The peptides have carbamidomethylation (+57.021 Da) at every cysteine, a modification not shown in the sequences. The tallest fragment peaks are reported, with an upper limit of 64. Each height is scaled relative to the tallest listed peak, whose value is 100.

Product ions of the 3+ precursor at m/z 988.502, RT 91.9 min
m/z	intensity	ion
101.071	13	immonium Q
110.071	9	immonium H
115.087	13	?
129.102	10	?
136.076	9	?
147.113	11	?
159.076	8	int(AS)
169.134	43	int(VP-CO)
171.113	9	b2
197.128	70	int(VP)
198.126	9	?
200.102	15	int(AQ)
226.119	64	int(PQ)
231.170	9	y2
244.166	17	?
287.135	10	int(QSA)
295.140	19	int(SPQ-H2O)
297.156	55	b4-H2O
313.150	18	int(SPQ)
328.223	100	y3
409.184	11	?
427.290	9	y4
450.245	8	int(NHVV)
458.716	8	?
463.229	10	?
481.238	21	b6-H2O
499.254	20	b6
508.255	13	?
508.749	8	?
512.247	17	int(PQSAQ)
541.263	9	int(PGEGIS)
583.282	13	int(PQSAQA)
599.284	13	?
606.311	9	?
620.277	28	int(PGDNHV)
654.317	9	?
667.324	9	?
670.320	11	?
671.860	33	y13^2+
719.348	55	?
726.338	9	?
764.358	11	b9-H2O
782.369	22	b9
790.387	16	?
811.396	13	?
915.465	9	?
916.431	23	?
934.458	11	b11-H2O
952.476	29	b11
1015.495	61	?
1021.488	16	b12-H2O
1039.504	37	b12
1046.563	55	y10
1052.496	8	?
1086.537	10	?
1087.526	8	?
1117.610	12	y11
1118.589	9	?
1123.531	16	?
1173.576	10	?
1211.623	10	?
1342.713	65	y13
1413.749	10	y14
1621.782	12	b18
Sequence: VASGPSPGEGISPQSAQAPQAPGDNHVVPVL - 90%
Molecular formula: C128H203N37O44 | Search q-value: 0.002 | Taxon: Homo sapiens | Precursor neutral mass: 2962.484 Da | Cleavage: one end was not made by the enzyme

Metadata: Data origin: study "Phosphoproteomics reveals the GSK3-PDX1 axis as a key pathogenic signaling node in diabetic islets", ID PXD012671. The study's record names Homo sapiens and Mus musculus. Experimental condition: material: pancreatic islets. Protein cleavage by trypsin. The mass spectrometer used was Q Exactive, with HCD as the fragmentation method.